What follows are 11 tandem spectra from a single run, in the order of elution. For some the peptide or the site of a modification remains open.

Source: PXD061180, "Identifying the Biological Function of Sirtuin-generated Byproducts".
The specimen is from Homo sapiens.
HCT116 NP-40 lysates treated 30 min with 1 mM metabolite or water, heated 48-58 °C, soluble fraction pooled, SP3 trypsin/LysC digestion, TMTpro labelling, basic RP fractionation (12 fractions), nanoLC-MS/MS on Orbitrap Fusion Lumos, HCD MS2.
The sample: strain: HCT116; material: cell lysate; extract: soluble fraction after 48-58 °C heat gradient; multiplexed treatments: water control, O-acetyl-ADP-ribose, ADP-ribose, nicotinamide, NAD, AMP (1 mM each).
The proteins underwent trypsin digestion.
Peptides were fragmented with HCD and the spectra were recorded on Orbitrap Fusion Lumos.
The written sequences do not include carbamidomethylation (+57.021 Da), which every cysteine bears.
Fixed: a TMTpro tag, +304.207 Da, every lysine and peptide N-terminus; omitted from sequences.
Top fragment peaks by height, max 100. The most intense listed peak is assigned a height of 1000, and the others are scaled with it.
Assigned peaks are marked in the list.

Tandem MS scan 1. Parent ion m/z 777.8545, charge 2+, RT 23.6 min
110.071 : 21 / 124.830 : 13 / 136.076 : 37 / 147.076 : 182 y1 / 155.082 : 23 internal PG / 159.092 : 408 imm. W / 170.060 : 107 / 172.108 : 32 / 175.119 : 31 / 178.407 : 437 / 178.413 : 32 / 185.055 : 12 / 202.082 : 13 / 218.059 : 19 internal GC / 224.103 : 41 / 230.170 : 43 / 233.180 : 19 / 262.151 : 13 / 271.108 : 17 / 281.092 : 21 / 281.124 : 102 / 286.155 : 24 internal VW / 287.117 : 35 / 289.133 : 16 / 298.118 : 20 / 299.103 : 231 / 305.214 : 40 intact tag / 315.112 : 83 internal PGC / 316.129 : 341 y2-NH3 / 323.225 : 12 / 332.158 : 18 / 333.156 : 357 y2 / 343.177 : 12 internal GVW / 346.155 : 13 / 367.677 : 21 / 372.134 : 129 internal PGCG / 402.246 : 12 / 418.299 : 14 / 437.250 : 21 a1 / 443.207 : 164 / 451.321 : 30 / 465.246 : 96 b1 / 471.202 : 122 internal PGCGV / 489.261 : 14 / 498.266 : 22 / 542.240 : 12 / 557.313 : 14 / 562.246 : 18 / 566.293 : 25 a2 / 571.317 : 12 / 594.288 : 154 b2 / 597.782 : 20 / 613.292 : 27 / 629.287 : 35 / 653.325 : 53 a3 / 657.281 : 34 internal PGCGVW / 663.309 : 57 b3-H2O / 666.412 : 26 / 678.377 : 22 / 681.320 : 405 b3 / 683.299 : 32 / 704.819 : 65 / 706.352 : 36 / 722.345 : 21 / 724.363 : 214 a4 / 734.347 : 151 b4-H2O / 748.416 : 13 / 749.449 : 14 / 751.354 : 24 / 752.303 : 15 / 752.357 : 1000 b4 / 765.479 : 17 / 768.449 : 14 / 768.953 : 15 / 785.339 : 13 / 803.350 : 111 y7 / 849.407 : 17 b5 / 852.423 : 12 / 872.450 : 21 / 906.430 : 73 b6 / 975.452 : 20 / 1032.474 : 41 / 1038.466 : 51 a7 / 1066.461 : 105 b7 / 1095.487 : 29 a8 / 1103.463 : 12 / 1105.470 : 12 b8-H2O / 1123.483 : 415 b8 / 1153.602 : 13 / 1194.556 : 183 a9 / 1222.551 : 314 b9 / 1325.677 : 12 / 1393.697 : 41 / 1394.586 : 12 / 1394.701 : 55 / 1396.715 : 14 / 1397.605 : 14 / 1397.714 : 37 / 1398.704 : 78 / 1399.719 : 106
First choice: CESAPGCGVWQ
Confidence in the match: 99%
Mass error: +1.1 ppm
Backbone bonds with an ion: 10 of 10
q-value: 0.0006
Observed mass: 1553.694 Da
Stretches of unproven order: none

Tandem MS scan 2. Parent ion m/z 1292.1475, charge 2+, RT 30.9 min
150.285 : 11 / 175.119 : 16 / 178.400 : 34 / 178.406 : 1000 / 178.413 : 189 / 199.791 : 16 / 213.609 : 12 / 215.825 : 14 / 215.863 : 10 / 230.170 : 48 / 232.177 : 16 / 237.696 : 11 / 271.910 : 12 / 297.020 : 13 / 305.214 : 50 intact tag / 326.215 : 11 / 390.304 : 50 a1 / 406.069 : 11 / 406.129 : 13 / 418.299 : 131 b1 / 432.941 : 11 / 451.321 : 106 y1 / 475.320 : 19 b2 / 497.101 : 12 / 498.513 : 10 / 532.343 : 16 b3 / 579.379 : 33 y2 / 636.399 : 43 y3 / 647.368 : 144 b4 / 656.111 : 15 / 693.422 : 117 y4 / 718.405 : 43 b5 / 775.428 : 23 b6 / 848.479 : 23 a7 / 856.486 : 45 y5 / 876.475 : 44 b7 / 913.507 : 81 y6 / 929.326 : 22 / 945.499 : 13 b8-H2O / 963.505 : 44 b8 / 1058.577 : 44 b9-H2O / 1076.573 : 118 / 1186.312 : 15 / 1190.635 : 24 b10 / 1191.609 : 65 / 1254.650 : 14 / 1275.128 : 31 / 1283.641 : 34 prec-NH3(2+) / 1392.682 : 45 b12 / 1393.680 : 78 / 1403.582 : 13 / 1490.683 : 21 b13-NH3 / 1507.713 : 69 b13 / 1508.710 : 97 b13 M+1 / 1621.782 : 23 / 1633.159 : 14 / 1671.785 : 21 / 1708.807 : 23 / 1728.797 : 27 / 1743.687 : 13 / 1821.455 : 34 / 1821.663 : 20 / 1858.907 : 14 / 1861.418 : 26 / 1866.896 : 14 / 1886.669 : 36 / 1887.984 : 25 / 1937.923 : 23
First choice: IGGDAGTSLNSN[Deamidated]DYGYGGQK
Confidence in the match: 95%
Mass error: +2.3 ppm
Backbone bonds with an ion: 17 of 19
Observed mass: 2582.280 Da
Stretches of unproven order: L9-N10, S11-N12

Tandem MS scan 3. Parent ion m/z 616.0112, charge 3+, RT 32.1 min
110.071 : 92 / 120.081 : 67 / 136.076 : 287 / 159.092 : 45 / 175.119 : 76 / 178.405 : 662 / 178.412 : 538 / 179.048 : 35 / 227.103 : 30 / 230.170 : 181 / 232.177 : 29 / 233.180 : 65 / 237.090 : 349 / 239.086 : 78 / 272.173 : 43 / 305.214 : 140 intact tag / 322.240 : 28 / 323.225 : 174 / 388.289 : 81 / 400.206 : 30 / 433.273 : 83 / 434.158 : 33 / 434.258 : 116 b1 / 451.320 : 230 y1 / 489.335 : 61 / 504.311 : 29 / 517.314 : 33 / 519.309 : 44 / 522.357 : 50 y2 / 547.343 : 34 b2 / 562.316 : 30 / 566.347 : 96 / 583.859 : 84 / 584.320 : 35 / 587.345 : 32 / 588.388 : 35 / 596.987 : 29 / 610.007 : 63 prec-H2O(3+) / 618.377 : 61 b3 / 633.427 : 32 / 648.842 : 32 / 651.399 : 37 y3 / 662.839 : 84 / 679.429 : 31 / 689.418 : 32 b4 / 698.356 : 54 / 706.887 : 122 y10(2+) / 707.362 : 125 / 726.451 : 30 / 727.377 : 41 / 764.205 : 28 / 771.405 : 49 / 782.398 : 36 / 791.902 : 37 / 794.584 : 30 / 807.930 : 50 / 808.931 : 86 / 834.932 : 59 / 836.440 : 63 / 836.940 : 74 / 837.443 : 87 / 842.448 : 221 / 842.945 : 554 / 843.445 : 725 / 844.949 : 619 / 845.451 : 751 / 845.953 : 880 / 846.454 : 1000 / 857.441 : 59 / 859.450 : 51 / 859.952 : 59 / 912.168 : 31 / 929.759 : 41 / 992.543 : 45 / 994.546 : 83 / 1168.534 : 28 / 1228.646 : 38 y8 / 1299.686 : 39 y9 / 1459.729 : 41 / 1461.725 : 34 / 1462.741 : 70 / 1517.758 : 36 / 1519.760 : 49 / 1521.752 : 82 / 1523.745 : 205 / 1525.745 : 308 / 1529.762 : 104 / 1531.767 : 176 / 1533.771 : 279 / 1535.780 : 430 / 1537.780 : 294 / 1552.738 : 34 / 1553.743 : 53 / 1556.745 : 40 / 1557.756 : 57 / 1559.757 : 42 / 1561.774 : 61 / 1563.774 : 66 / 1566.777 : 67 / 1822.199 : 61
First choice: ELAAQLNEEAK and a sodium ion in place of a proton (+21.982 Da), position not fixed by the fragments
Confidence in the match: 40%
Observed mass: 1845.012 Da

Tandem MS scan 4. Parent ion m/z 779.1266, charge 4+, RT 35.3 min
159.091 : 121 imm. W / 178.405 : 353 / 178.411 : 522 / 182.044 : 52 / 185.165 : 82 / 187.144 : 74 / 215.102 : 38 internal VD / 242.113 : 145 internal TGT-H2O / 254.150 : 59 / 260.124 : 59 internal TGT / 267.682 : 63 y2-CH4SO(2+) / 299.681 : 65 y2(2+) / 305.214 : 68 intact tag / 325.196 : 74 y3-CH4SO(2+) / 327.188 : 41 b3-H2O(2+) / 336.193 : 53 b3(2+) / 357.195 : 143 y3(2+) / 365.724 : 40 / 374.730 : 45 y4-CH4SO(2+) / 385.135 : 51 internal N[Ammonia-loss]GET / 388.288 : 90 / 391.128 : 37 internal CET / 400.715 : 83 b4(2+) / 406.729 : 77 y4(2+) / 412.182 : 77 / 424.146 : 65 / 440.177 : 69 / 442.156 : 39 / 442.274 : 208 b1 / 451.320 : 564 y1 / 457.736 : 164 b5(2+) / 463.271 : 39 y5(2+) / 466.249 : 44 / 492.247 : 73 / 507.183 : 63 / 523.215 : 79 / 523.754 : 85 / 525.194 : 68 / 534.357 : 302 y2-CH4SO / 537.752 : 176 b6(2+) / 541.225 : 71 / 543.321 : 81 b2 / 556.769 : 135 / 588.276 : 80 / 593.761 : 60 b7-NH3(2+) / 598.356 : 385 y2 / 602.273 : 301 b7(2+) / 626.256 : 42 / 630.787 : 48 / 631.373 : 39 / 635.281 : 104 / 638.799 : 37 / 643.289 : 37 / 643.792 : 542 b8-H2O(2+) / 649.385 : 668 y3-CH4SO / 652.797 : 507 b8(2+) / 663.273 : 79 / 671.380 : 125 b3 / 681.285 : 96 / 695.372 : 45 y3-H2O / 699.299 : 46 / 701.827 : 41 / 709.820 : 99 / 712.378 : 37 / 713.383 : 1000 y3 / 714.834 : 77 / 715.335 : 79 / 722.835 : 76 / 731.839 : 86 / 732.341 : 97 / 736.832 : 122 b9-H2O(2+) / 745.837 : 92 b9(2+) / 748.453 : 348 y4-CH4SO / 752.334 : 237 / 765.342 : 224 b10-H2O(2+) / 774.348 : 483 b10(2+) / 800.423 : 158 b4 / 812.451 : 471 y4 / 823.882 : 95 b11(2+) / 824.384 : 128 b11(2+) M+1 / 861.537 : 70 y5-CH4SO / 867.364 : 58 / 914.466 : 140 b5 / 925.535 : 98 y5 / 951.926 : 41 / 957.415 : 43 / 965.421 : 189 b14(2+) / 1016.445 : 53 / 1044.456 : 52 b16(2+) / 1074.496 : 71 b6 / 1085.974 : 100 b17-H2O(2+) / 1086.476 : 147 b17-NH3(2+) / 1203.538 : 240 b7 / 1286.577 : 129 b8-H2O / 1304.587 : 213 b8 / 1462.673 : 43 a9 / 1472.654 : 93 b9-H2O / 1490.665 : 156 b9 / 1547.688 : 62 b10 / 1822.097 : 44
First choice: HTQENCETWGVN[Ammonia-loss]GETGTLVDM[Oxidation]K
Confidence in the match: 70%
Observed mass: 3112.477 Da

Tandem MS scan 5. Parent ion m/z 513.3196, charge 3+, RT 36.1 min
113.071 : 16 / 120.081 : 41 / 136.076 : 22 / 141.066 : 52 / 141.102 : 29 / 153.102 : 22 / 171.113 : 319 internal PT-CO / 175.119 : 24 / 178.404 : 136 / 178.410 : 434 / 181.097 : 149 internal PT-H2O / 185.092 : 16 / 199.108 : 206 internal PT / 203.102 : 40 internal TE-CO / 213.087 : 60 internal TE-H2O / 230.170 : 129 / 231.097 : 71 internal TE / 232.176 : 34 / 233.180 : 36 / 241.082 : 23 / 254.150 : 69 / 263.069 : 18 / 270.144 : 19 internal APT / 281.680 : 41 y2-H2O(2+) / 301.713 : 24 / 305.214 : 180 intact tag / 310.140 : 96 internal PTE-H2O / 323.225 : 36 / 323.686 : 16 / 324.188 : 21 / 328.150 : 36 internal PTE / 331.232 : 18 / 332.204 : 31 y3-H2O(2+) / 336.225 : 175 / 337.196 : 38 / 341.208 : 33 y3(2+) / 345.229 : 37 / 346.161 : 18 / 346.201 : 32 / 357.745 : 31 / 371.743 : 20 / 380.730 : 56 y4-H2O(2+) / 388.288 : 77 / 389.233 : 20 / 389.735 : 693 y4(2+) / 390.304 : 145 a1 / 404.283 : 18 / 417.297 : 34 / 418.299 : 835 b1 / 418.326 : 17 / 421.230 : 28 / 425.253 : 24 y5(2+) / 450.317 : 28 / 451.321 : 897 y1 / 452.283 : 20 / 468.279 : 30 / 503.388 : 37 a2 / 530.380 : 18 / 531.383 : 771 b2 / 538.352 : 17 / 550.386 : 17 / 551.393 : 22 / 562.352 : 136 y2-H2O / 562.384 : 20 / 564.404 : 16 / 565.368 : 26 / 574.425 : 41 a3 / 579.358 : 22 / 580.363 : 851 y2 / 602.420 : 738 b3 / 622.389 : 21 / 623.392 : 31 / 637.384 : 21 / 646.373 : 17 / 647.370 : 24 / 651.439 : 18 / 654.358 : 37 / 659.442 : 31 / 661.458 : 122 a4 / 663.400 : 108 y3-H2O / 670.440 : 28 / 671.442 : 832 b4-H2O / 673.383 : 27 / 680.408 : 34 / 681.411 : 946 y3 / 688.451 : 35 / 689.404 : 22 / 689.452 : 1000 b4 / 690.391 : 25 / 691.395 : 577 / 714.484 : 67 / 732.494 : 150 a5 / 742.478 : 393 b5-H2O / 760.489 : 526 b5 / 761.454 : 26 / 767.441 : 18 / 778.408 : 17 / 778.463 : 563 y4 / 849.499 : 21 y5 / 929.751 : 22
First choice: LLASAPTEK
Confidence in the match: 99%
Mass error: -0.2 ppm
Backbone bonds with an ion: 8 of 8
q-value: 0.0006
Observed mass: 1536.937 Da
Stretches of unproven order: none

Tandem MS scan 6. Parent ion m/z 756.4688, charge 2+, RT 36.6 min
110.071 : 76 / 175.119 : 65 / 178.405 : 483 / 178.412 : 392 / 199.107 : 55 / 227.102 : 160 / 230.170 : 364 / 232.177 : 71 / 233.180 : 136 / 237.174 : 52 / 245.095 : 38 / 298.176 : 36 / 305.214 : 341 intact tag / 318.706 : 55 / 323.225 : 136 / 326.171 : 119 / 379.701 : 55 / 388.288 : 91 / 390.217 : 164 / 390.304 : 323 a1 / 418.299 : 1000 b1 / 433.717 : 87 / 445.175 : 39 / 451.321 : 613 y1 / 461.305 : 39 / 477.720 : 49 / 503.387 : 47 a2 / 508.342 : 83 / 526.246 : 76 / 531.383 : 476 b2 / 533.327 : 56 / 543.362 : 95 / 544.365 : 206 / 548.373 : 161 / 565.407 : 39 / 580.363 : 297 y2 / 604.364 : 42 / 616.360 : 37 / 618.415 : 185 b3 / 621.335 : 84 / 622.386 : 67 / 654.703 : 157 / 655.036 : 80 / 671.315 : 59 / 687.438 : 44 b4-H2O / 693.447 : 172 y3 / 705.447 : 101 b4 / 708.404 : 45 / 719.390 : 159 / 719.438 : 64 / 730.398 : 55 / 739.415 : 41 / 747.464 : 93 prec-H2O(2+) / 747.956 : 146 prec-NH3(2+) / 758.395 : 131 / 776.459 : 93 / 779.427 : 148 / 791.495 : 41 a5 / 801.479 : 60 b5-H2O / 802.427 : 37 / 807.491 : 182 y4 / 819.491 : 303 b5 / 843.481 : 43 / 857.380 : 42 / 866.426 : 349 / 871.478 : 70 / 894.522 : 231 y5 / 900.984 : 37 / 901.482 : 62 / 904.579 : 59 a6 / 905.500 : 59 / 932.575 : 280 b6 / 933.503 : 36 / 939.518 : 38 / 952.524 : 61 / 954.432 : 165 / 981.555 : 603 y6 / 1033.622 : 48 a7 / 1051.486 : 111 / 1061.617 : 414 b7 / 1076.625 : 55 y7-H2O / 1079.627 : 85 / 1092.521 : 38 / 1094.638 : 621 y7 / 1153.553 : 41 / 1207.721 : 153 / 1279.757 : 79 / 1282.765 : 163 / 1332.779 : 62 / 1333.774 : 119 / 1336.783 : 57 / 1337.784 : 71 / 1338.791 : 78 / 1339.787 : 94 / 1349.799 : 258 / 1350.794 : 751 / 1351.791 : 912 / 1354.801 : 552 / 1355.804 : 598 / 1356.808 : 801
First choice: IISSNLEK
Confidence in the match: 99%
Mass error: +1.0 ppm
Backbone bonds with an ion: 7 of 7
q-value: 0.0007
Observed mass: 1510.923 Da
Stretches of unproven order: none

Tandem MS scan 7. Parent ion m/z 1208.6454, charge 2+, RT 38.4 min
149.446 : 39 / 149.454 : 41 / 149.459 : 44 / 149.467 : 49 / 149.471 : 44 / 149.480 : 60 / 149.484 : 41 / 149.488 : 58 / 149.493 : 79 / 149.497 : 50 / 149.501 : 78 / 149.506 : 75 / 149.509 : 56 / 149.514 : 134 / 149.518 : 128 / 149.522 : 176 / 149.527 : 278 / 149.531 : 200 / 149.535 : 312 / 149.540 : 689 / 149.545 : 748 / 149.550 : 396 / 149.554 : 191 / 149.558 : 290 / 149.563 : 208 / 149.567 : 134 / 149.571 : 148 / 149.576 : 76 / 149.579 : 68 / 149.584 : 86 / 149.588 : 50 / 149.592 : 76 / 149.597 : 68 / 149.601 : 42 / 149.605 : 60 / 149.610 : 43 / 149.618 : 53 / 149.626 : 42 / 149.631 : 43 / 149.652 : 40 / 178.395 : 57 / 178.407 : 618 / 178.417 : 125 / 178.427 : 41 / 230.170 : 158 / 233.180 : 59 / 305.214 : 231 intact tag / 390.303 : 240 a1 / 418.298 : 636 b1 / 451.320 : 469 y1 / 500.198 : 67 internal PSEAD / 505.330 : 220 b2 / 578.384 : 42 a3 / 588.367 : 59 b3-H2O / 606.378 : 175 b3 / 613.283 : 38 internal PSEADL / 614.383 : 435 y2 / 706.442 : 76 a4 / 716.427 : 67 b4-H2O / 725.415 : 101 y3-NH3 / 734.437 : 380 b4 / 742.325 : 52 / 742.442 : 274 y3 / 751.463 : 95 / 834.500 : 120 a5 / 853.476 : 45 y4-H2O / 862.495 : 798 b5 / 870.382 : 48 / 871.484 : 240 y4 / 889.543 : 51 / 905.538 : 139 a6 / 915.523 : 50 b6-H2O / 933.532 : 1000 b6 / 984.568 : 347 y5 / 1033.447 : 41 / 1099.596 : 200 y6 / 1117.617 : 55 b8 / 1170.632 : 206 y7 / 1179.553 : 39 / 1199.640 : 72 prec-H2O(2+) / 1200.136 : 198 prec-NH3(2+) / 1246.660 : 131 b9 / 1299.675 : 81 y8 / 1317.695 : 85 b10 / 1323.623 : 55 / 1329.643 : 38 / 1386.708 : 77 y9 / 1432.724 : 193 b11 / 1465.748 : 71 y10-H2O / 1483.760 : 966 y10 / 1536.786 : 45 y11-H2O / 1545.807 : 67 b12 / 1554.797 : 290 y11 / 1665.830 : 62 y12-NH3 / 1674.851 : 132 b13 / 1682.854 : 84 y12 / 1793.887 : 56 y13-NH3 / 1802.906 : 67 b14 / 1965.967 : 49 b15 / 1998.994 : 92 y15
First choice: ISTQQAPSEADLEQYK
Confidence in the match: 99%
Mass error: -0.7 ppm
Backbone bonds with an ion: 15 of 15
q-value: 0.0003
Observed mass: 2415.276 Da
Stretches of unproven order: none

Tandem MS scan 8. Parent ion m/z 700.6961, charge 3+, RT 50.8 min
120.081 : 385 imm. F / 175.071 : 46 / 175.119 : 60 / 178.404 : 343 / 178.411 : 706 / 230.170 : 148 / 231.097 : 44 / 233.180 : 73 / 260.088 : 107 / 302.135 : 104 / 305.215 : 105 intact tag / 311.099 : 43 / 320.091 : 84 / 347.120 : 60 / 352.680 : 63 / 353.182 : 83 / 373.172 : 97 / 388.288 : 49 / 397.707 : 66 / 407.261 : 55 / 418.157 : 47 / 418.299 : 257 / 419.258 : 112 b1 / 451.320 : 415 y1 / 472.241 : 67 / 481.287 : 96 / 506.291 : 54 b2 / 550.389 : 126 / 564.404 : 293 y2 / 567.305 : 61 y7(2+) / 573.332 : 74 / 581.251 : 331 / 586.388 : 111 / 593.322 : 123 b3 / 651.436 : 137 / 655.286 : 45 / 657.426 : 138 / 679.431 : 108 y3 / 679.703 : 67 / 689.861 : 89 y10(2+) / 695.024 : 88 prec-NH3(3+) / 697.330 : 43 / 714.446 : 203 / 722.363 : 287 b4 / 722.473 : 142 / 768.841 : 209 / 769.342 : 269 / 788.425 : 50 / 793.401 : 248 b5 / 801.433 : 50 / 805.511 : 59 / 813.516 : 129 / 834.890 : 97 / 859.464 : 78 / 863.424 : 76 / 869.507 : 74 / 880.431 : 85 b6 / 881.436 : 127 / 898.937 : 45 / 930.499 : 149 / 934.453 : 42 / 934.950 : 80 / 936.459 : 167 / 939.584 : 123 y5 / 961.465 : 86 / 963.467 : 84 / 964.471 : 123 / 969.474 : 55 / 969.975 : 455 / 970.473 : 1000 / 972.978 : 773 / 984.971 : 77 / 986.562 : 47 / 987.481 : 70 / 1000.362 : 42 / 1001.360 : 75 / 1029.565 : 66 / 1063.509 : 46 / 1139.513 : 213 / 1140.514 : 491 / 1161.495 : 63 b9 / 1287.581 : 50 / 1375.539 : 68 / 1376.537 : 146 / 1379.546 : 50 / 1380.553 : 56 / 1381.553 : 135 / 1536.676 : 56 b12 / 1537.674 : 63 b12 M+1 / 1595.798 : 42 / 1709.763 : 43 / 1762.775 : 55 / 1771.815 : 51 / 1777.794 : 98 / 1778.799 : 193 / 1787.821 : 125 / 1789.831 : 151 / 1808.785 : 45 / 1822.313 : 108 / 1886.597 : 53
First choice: NSSEASSGDFLDLK and a sodium ion in place of a proton (+21.982 Da), position not fixed by the fragments
Confidence in the match: 90%
Observed mass: 2099.066 Da

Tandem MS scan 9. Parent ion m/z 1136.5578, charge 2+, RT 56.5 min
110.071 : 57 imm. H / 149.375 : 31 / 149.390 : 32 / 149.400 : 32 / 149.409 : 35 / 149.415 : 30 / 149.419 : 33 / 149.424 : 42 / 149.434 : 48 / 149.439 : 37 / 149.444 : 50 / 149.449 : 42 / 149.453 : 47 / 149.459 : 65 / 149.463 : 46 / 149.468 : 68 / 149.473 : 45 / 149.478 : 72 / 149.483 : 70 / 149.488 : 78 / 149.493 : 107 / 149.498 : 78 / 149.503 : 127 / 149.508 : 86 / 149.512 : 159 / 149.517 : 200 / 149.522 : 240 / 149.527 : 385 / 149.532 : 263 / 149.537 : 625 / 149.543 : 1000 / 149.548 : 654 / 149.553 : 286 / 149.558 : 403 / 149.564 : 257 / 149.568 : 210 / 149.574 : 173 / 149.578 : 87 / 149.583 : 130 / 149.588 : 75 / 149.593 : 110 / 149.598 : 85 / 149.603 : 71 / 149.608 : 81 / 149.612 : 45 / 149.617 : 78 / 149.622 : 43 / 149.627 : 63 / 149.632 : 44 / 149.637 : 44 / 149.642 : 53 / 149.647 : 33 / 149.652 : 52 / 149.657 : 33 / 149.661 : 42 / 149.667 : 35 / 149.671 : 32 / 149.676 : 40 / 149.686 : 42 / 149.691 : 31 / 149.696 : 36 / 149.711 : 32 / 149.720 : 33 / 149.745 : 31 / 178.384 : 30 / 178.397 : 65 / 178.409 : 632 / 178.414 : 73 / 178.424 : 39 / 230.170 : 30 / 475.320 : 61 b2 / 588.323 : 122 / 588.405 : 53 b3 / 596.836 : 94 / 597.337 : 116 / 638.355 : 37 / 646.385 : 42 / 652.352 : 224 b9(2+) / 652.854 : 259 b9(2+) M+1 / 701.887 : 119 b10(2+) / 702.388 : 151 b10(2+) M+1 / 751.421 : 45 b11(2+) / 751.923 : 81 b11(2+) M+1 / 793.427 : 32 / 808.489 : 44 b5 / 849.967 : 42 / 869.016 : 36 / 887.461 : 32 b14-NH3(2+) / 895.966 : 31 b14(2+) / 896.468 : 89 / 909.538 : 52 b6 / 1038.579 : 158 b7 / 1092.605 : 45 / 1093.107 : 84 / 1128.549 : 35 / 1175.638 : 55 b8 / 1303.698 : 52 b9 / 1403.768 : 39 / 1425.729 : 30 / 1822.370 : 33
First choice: GILGYTEHQVVSSDFNSD
Confidence in the match: 80%
Observed mass: 2271.101 Da

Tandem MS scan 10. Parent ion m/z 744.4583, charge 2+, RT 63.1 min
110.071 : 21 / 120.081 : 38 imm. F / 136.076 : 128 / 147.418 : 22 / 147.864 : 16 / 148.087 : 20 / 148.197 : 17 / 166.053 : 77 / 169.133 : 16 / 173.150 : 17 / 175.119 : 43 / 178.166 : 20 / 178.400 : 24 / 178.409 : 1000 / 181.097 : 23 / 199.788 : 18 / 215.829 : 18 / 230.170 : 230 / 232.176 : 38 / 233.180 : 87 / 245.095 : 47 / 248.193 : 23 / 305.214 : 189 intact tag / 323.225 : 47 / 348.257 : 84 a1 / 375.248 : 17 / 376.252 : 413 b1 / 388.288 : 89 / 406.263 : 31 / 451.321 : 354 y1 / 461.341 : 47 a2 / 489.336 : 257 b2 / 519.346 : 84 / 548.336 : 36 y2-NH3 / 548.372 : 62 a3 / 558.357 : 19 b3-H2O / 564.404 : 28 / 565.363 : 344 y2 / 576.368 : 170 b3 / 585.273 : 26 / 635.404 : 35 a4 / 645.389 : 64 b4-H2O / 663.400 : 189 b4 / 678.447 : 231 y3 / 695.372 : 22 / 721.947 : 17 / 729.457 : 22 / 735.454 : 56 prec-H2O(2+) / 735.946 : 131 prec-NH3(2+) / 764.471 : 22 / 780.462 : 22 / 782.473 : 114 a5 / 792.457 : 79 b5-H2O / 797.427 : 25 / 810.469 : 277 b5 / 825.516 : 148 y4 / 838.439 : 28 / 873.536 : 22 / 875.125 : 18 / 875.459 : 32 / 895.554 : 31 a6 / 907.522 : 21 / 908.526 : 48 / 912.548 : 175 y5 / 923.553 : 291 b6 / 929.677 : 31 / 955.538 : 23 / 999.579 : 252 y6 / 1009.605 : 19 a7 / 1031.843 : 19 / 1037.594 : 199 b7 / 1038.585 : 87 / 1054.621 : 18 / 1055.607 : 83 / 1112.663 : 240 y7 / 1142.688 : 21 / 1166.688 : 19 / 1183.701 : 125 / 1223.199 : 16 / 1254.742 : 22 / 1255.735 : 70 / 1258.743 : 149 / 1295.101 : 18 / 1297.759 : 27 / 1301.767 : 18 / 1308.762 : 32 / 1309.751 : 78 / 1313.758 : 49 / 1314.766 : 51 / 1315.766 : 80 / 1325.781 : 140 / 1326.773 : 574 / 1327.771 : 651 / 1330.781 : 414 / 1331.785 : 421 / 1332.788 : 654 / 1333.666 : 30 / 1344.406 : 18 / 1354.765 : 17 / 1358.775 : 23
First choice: ALSSFLNK
Confidence in the match: 99%
Mass error: +1.1 ppm
Backbone bonds with an ion: 7 of 7
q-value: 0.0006
Observed mass: 1486.902 Da
Stretches of unproven order: none

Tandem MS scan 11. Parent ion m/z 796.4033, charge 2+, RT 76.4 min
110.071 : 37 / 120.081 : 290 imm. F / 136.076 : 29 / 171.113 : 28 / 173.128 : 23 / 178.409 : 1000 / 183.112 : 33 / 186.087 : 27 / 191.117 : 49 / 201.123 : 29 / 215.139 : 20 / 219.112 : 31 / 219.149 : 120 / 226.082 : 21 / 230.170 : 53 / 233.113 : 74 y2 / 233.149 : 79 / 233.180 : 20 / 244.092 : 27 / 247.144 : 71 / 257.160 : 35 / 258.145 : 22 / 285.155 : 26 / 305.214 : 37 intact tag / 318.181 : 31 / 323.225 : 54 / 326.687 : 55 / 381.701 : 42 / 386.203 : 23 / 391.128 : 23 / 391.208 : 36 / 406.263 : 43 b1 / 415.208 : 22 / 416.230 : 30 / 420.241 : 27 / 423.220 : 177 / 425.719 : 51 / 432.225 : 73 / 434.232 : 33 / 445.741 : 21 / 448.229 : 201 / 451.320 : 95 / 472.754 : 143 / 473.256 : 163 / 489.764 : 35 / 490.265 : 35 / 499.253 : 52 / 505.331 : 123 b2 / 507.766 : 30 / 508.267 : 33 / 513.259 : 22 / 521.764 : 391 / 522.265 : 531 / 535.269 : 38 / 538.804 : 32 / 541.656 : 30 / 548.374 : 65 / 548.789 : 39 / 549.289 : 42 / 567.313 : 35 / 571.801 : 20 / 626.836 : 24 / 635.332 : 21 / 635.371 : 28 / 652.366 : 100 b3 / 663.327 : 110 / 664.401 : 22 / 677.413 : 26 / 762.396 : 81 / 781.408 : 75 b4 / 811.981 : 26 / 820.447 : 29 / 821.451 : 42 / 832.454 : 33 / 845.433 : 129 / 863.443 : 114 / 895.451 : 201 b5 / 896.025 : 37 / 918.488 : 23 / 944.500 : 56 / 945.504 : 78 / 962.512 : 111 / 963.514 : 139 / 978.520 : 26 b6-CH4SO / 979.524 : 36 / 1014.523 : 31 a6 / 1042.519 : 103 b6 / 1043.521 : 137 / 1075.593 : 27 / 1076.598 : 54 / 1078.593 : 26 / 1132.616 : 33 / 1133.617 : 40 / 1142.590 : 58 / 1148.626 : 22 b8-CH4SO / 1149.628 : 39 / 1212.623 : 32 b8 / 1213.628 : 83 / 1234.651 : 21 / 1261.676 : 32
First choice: TVM[Oxidation]ENFVAFVD
Confidence in the match: 90%
Mass error: -0.2 ppm
Backbone bonds with an ion: 8 of 10
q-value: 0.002
Observed mass: 1590.792 Da
Stretches of unproven order: V7-A8, V10-D11